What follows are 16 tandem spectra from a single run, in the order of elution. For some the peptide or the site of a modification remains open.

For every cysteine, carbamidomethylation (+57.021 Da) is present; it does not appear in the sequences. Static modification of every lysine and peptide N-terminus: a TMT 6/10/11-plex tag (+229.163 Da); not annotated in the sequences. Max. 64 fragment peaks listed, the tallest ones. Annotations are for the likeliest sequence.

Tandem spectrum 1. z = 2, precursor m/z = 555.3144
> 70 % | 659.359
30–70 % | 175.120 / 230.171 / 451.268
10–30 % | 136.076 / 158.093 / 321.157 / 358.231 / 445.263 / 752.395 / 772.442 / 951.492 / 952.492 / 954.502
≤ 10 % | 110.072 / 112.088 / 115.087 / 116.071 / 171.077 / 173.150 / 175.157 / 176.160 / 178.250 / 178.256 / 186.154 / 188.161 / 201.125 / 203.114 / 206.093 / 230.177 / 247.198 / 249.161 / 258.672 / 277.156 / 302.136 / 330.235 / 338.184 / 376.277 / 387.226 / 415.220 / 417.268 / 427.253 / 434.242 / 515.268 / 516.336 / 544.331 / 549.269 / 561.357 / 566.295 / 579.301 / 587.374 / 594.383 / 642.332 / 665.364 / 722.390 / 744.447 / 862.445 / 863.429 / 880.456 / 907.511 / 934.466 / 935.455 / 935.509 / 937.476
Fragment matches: y(1) +R (175.120), y(2) +Y (338.184), y(3) +I (451.268), y(4) +D (566.295), y(5) +V (665.364), y(6) +S (752.395), b(1) +Q (358.231), b(2) +S (445.263), b(3) +V (544.331), b(4) +D (659.359), b(5) +I (772.442), b(6) +Y (935.509), y(1)-NH3 (158.093), y(2)-NH3 (321.157), y(3)-NH3 (434.242), y(4)-NH3 (549.269), b(2)-H2O (427.253), b(4)-NH3 (642.332), a(1) (330.235), a(2) (417.268), a(3) (516.336), a(5) (744.447), a(6) (907.511), IY-CO internal (249.161), IY internal (277.156), SVD internal (302.136), SVDI internal (415.220), imm. R-NH3 (112.088), imm. Y (136.076), intact tag (230.171)
Peptide: QSVDIYR [very high]
PTMs: only the fixed ones
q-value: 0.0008
Precursor neutral mass: 1108.614 Da

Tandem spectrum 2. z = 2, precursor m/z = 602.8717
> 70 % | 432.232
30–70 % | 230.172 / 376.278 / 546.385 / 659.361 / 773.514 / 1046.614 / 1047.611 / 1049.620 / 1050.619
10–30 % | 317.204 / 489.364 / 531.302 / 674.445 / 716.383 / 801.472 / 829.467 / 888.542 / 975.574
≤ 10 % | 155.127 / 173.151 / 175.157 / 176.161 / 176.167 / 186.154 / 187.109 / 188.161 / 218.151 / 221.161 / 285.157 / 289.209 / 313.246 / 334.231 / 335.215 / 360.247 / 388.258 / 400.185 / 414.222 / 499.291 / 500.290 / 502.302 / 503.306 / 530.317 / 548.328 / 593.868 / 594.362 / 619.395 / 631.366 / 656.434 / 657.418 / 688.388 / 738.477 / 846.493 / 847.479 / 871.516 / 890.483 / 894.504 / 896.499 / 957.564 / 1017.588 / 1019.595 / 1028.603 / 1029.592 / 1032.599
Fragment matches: y(1) +K (376.278), y(2) +L (489.364), y(3) +G (546.385), y(4) +Q (674.445), y(5) +V (773.514), y(6) +D (888.542), b(1) +S (317.204), b(2) +D (432.232), b(3) +V (531.302), b(4) +Q (659.361), b(5) +G (716.383), b(6) +L (829.467), y(4)-H2O (656.434), y(4)-NH3 (657.418), y(6)-NH3 (871.516), b(2)-H2O (414.222), a(1) (289.209), a(3) (503.306), a(4) (631.366), a(5) (688.388), a(6) (801.472), p-H2O^2+ (593.868), p-NH3^2+ (594.362), VQG internal (285.157), DVQG internal (400.185), intact tag (230.172)
Peptide: SDVQGLK [very high]
PTMs: only the fixed ones
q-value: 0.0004
Precursor neutral mass: 1203.729 Da

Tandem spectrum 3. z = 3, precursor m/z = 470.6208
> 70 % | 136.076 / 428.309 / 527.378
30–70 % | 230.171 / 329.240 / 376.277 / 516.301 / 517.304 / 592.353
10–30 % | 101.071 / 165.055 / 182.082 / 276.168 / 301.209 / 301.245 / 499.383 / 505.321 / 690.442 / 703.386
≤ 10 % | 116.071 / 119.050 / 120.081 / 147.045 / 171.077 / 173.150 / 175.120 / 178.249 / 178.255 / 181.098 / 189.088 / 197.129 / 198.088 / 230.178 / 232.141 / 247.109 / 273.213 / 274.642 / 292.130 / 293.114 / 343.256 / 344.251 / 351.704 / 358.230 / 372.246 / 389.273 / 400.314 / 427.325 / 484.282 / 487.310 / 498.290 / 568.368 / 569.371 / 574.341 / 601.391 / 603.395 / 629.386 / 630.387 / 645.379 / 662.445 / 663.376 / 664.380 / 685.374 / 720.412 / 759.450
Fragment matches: y(1) +K (376.277), y(2) +E (505.321), y(3) +S (592.353), y(4) +Q (720.412), b(1) +V (329.240), b(2) +V (428.309), b(3) +V (527.378), b(4) +Y (690.442), y(2)-H2O (487.310), y(3)-H2O (574.341), y(4)-NH3 (703.386), y(4)-H2O^2+ (351.704), a(1) (301.245), a(2) (400.314), a(3) (499.383), a(4) (662.445), YQ internal (292.130), imm. Q (101.071), imm. Y (136.076), intact tag (230.171)
Peptide: VVVYQSEK [very high]
PTMs: only the fixed ones
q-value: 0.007
Precursor neutral mass: 1408.841 Da

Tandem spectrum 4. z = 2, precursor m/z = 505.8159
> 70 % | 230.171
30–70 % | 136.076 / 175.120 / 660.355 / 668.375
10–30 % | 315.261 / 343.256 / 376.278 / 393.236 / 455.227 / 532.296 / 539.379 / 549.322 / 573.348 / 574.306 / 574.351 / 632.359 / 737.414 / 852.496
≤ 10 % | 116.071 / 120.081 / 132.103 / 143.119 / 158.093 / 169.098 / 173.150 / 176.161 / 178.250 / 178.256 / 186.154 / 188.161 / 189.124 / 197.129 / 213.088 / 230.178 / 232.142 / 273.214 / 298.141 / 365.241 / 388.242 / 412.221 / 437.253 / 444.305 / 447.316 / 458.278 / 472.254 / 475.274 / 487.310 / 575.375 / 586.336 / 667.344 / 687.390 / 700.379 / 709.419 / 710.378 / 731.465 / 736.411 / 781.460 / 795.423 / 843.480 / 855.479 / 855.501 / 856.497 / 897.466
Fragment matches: y(1) +R (175.120), y(4) +PAE (472.254), y(6) +PV (668.375), b(1) +I (343.256), b(3) +PV (539.379), y(1)-NH3 (158.093), y(4)-NH3 (455.227), a(1) (315.261), PAE internal (298.141), intact tag (230.171)
Peptide: IPVPAER [low]
Precursor neutral mass: 1009.617 Da

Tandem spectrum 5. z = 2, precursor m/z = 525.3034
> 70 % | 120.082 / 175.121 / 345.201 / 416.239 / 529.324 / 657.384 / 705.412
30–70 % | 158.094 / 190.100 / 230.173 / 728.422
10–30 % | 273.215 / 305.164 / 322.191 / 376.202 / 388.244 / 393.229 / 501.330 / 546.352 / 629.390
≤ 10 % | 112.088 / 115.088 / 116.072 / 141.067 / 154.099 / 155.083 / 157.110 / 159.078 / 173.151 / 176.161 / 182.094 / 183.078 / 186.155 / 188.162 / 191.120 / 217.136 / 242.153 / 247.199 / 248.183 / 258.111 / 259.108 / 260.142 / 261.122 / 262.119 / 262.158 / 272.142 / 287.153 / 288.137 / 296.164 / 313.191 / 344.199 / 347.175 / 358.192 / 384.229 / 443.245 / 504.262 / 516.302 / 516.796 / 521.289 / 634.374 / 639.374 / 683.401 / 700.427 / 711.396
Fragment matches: y(1) +R (175.121), y(2) +F (322.191), y(3) +A (393.229), y(4) +Q (521.289), y(5) +L (634.374), y(6) +A (705.412), b(1) +D (345.201), b(2) +A (416.239), b(3) +L (529.324), b(4) +Q (657.384), b(5) +A (728.422), y(1)-H2O (157.110), y(1)-NH3 (158.094), y(2)-NH3 (305.164), y(3)-NH3 (376.202), y(4)-NH3 (504.262), b(4)-H2O (639.374), b(5)-NH3 (711.396), a(2) (388.244), a(3) (501.330), a(4) (629.390), a(5) (700.427), p-H2O^2+ (516.302), p-NH3^2+ (516.796), LQ internal (242.153), ALQ internal (313.191), QAF internal (347.175), ALQA internal (384.229), imm. R-NH3 (112.088), imm. F (120.082), intact tag (230.173)
Peptide: DALQAFR [very high]
PTMs: only the fixed ones
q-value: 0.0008
Precursor neutral mass: 1048.592 Da

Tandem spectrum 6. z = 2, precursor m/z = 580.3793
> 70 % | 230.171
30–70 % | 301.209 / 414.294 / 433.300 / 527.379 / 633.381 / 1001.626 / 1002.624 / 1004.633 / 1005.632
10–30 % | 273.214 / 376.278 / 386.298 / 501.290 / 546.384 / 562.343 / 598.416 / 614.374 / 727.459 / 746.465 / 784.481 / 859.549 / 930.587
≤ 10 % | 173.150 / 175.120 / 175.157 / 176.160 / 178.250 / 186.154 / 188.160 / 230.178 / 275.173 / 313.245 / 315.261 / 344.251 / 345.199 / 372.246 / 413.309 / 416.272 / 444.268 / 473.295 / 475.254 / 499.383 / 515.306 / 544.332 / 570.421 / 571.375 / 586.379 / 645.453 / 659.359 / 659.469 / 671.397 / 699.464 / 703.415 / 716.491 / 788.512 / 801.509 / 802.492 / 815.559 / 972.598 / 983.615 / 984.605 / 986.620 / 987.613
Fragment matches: y(1) +K (376.278), y(2) +G (433.300), y(3) +E (562.343), y(4) +A (633.381), y(5) +L (746.465), y(6) +L (859.549), b(1) +A (301.209), b(2) +L (414.294), b(3) +L (527.379), b(4) +A (598.416), b(5) +E (727.459), b(6) +G (784.481), y(2)-NH3 (416.272), y(3)-H2O (544.332), a(1) (273.214), a(2) (386.298), a(3) (499.383), a(4) (570.421), a(5) (699.464), p-H2O^2+ (571.375), intact tag (230.171)
Peptide: ALLAEGK [very high]
PTMs: only the fixed ones
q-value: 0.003
Precursor neutral mass: 1158.744 Da

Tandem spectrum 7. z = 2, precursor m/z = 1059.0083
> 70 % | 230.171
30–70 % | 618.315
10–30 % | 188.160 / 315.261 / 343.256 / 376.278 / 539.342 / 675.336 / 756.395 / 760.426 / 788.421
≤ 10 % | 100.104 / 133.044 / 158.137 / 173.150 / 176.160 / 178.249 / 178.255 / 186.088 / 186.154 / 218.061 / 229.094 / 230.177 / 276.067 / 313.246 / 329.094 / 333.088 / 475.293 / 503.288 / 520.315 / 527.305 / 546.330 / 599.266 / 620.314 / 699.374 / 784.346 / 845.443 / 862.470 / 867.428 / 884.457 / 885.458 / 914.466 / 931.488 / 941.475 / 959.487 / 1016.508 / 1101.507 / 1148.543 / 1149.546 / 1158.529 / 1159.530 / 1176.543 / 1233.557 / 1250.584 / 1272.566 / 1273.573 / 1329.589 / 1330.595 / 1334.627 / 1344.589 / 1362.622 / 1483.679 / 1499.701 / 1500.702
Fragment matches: y(1) +K (376.278), y(2) +Y (539.342), y(3) +C (699.374), y(4) +G (756.395), y(5) +Q (884.457), y(6) +G (941.475), y(7) +C (1101.507), y(8) +G (1158.529), y(9) +N (1272.566), y(10) +G (1329.589), y(12) +GL (1499.701), b(1) +L (343.256), b(2) +C (503.288), b(3) +D (618.315), b(4) +G (675.336), b(5) +L (788.421), b(6) +G (845.443), b(7) +N (959.487), b(8) +G (1016.508), b(9) +C (1176.543), b(10) +G (1233.557), y(5)-NH3 (867.428), b(11)-NH3 (1344.589), a(1) (315.261), a(2) (475.293), a(5) (760.426), a(7) (931.488), a(9) (1148.543), GQ internal (186.088), GC internal (218.061), GNG internal (229.094), CD internal (276.067), CDG internal (333.088), imm. C(cam) (133.044), intact tag (230.171), a(9) M+1 (1149.546), y(9) M+1 (1273.573), y(10) M+1 (1330.595)
Peptide: LCDGLGNGCGQGCYK [very high]
PTMs: only the fixed ones
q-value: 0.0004
Precursor neutral mass: 2116.002 Da

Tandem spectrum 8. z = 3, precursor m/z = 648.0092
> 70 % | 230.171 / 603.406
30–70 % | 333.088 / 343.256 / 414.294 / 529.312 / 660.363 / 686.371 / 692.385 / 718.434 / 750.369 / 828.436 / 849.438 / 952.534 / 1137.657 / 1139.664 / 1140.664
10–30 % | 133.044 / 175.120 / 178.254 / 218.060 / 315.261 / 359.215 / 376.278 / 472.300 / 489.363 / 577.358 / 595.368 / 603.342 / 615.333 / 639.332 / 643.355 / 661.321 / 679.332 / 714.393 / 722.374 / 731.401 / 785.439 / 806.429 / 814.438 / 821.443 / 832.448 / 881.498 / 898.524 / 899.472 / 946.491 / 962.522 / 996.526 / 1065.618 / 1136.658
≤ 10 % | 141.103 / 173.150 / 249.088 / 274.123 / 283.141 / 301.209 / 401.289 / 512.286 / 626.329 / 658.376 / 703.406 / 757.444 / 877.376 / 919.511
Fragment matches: y(1) +R (175.120), y(5) (529.312), y(6) +N (643.355), y(7) +A (714.393), y(8) +N (828.436), y(9) +A (899.472), y(10) +P (996.526), b(1) +E (359.215), b(2) +L (472.300), b(3) +M (603.342), b(4) +G (660.363), b(5) +A (731.401), b(6) +T (832.448), b(7) +N (946.491), y(5)-NH3 (512.286), y(6)-NH3 (626.329), b(6)-H2O (814.438), a(5) (703.406), NPA internal (283.141), intact tag (230.171)
Peptide: ELMGATNPANANPGSIR [very high]
PTMs: only the fixed ones
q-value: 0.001
Precursor neutral mass: 1941.006 Da

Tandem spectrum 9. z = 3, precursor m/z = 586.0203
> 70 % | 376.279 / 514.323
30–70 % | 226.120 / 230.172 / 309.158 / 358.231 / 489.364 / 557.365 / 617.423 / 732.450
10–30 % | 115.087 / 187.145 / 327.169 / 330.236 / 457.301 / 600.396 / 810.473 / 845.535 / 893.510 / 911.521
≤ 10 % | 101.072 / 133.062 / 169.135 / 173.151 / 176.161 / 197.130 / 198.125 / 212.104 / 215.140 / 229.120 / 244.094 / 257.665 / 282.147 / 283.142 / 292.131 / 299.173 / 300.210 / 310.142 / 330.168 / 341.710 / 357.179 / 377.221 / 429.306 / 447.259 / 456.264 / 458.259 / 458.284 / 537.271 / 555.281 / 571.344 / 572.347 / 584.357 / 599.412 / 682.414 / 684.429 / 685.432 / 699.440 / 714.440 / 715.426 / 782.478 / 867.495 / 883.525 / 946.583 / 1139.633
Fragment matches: y(1) +K (376.279), y(2) +I (489.364), y(3) +Q (617.423), y(4) +D (732.450), y(5) +I (845.535), y(6) +T (946.583), b(1) +Q (358.231), b(2) +V (457.301), b(3) +G (514.323), b(5) +AP (682.414), b(6) +Q (810.473), b(7) +T (911.521), b(9) +ID (1139.633), y(3)-H2O (599.412), y(3)-NH3 (600.396), y(4)-H2O (714.440), y(4)-NH3 (715.426), b(7)-H2O (893.510), a(1) (330.236), a(2) (429.306), a(6) (782.478), a(7) (883.525), TI-CO internal (187.145), TI-H2O internal (197.130), PQ-CO internal (198.125), TI internal (215.140), PQ internal (226.120), ID internal (229.120), DQ internal (244.094), PQT-H2O internal (309.158), PQT internal (327.169), TID internal (330.168), IDQ internal (357.179), PQTID internal (555.281), imm. Q (101.072), intact tag (230.172)
Peptide: QVGAPQTIDQIK [very high]
PTMs: only the fixed ones
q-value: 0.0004
Precursor neutral mass: 1755.039 Da

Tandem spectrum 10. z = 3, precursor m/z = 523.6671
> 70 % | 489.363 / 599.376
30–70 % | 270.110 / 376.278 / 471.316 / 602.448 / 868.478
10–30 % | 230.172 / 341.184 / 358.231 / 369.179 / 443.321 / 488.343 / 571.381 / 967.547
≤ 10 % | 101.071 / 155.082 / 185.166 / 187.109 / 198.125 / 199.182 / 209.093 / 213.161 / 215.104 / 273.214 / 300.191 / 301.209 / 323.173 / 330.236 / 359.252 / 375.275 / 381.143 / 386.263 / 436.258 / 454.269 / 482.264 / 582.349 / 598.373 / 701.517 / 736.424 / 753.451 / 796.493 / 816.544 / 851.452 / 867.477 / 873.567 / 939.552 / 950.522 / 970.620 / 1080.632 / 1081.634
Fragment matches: y(1) +K (376.278), y(2) +I (489.363), y(3) +I (602.448), y(4) +V (701.517), y(5) +D (816.544), y(6) +G (873.567), y(7) +P (970.620), b(1) +A (301.209), b(2) +G (358.231), b(3) +L (471.316), b(4) +Q (599.376), b(6) +PG (753.451), b(7) +D (868.478), b(8) +V (967.547), b(9) +I (1080.632), y(1)-NH3 (359.252), b(4)-NH3 (582.349), b(6)-NH3 (736.424), b(7)-NH3 (851.452), b(8)-NH3 (950.522), a(1) (273.214), a(2) (330.236), a(3) (443.321), a(4) (571.381), a(8) (939.552), PG internal (155.082), VI-CO internal (185.166), DV-CO internal (187.109), VI internal (213.161), DV internal (215.104), PGD internal (270.110), PGDV internal (369.179), PGDVI internal (482.264), imm. Q (101.071), intact tag (230.172), b(9) M+1 (1081.634)
Peptide: AGLQPGDVIIK [very high]
PTMs: only the fixed ones
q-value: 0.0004
Precursor neutral mass: 1567.979 Da

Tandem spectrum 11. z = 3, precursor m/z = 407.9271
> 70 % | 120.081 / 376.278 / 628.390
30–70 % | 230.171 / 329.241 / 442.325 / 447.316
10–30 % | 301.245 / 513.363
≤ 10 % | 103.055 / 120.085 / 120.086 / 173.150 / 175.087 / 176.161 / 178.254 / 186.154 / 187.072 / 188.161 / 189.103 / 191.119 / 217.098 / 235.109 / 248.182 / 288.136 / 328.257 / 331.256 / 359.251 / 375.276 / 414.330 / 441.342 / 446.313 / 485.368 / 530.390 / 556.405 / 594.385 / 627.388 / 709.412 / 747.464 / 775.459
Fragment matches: y(1) +K (376.278), y(2) +A (447.316), y(3) +F (594.385), y(4) +D (709.412), b(1) +V (329.241), b(2) +L (442.325), b(3) +A (513.363), b(4) +D (628.390), b(5) +F (775.459), y(1)-NH3 (359.251), a(1) (301.245), a(2) (414.330), a(3) (485.368), a(5) (747.464), AD internal (187.072), imm. F (120.081), intact tag (230.171)
Peptide: VLADFAK [very high]
PTMs: only the fixed ones
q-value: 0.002
Precursor neutral mass: 1220.759 Da

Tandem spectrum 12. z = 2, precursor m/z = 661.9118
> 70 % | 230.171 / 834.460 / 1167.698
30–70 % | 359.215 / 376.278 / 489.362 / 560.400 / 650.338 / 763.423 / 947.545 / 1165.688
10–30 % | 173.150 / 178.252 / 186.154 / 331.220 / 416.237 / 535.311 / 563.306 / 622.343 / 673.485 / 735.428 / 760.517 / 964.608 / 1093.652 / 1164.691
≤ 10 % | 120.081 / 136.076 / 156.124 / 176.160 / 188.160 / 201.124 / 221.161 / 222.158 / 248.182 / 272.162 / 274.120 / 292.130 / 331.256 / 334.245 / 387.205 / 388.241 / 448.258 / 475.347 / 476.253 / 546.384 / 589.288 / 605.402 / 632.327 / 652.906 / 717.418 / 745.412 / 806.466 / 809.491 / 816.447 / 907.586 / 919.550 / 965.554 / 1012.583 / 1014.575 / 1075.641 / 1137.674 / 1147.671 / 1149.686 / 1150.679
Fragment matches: y(1) +K (376.278), y(2) +I (489.362), y(3) +A (560.400), y(4) +L (673.485), y(5) +S (760.517), y(6) +F (907.586), y(7) +G (964.608), b(1) +E (359.215), b(2) +G (416.237), b(3) +F (563.306), b(4) +S (650.338), b(5) +L (763.423), b(6) +A (834.460), b(7) +I (947.545), b(4)-H2O (632.327), b(5)-H2O (745.412), b(6)-H2O (816.447), a(1) (331.220), a(2) (388.241), a(3) (535.311), a(4) (622.343), a(5) (735.428), a(6) (806.466), a(7) (919.550), p-H2O^2+ (652.906), SL internal (201.124), SLA internal (272.162), GFS-H2O internal (274.120), GFS internal (292.130), imm. F (120.081), intact tag (230.171)
Peptide: EGFSLAIK [very high]
PTMs: only the fixed ones
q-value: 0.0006
Precursor neutral mass: 1321.809 Da

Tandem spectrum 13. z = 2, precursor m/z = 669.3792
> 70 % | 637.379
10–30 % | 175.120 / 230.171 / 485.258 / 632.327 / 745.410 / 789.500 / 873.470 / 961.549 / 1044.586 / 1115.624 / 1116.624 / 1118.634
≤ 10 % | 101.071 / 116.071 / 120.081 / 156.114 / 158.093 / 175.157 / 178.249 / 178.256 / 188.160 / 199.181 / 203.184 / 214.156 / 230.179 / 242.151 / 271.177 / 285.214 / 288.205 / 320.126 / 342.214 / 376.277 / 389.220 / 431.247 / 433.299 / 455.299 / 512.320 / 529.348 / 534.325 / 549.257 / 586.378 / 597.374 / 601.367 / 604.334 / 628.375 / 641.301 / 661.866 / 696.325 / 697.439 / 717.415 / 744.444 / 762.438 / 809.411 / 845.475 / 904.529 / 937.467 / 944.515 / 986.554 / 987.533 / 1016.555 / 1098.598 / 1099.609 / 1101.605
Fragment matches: y(1) +R (175.120), y(2) +I (288.205), y(4) +QL (529.348), y(6) +FI (789.500), y(7) +D (904.529), y(8) +G (961.549), b(3) +M(ox)GD (549.257), b(4) +F (696.325), b(5) +I (809.411), b(6) +Q (937.467), y(1)-NH3 (158.093), y(2)-NH3 (271.177), y(4)-NH3 (512.320), y(8)-NH3 (944.515), b(3)-CH4SO (485.258), b(4)-CH4SO (632.327), b(5)-CH4SO (745.410), b(6)-CH4SO (873.470), b(7)-CH4SO (986.554), p-CH4SO^2+ (637.379), GDF internal (320.126), FIQ internal (389.220), imm. Q (101.071), imm. F (120.081), intact tag (230.171)
Peptide: M(ox)GDFIQLIR [very high]
PTMs: oxidation on M1
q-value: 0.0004
Precursor neutral mass: 1336.744 Da

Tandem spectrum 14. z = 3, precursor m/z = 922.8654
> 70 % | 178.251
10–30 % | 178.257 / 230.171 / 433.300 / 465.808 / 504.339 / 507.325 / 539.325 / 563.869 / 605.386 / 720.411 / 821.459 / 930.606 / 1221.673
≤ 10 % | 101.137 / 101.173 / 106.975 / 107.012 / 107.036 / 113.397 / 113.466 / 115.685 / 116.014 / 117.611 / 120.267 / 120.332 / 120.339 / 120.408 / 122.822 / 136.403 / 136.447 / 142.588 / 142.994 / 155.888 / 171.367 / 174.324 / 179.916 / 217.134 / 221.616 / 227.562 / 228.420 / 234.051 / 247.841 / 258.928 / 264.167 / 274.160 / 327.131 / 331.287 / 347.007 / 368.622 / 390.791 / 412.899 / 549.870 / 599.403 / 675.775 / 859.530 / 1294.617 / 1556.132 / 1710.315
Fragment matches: y(2) +GK (433.300), y(3) +A (504.339), y(4) +T (605.386), y(5) +D (720.411), y(6) +T (821.459), y(10) (1221.673), b(4) (930.606), b(4)^2+ (465.808), b(5)^2+ +M(ox) (539.325), intact tag (230.171)
Peptide: KTLEM(ox)IVQQPFGVTDTAGK [high]
PTMs: oxidation on M5
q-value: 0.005
Precursor neutral mass: 2765.574 Da

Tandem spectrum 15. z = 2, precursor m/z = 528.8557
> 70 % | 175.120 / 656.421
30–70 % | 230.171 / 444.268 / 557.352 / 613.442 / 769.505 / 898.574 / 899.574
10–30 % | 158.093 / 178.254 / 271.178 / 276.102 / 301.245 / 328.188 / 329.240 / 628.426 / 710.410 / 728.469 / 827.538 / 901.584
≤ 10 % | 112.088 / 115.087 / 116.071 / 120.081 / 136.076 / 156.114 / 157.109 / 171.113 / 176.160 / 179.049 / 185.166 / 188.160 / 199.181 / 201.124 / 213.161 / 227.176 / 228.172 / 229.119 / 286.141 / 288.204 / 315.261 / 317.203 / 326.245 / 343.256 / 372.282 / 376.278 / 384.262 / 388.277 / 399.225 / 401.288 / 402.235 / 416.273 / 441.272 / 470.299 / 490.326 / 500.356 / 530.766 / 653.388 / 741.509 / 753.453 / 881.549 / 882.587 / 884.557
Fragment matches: y(1) +R (175.120), y(2) +L (288.204), y(3) +I (401.288), y(4) +V (500.356), y(5) +L (613.442), y(6) +D (728.469), b(1) +V (329.240), b(2) +D (444.268), b(3) +L (557.352), b(4) +V (656.421), b(5) +I (769.505), b(6) +L (882.587), y(1)-H2O (157.109), y(1)-NH3 (158.093), y(2)-NH3 (271.178), y(3)-NH3 (384.262), a(1) (301.245), a(2) (416.273), a(4) (628.426), a(5) (741.509), LV-CO internal (185.166), IL-CO internal (199.181), DL-CO internal (201.124), LV internal (213.161), IL internal (227.176), DL internal (229.119), LVI internal (326.245), DLV internal (328.188), DLVI internal (441.272), imm. R-NH3 (112.088), intact tag (230.171)
Peptide: VDLVILR [very high]
PTMs: only the fixed ones
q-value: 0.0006
Precursor neutral mass: 1055.697 Da

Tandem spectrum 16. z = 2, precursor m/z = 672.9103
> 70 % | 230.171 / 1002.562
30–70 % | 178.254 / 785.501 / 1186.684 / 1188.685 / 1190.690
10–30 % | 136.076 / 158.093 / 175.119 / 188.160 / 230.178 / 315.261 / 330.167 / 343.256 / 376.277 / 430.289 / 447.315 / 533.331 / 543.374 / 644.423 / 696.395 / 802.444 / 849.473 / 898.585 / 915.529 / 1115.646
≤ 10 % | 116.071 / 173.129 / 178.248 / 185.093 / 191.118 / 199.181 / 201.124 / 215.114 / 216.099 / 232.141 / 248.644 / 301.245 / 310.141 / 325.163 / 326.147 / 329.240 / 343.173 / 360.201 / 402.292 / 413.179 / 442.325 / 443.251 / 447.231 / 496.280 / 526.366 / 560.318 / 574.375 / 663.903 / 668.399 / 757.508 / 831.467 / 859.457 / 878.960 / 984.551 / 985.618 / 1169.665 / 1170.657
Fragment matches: y(1) +R (175.119), y(2) +G (232.141), y(3) +Q (360.201), y(4) +S (447.231), y(5) +L (560.318), y(7) +EL (802.444), y(8) +L (915.529), y(9) +S (1002.562), b(1) +I (343.256), b(2) +S (430.289), b(3) +L (543.374), b(5) +EL (785.501), b(6) +L (898.585), b(7) +S (985.618), y(1)-NH3 (158.093), y(2)-NH3 (215.114), y(3)-NH3 (343.173), y(9)-H2O (984.551), a(1) (315.261), a(2) (402.292), a(5) (757.508), p-H2O^2+ (663.903), SLE internal (330.167), SLEL internal (443.251), intact tag (230.171)
Peptide: ISLELLSQGR [low]; ISLEILSQGR [low]
These differ only by I and L, which have the same mass.
Precursor neutral mass: 1343.806 Da

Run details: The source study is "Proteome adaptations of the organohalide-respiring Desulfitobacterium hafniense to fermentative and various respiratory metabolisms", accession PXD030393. Sample species: Desulfitobacterium hafniense DCB-2. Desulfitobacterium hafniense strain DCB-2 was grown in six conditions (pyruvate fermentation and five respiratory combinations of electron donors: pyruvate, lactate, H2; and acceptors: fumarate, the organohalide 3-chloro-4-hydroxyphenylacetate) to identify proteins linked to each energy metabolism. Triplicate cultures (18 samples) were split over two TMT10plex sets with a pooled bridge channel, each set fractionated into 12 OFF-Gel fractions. Digestion of the proteins employed trypsin. Recorded with HCD fragmentation (instrument: Orbitrap Fusion Lumos).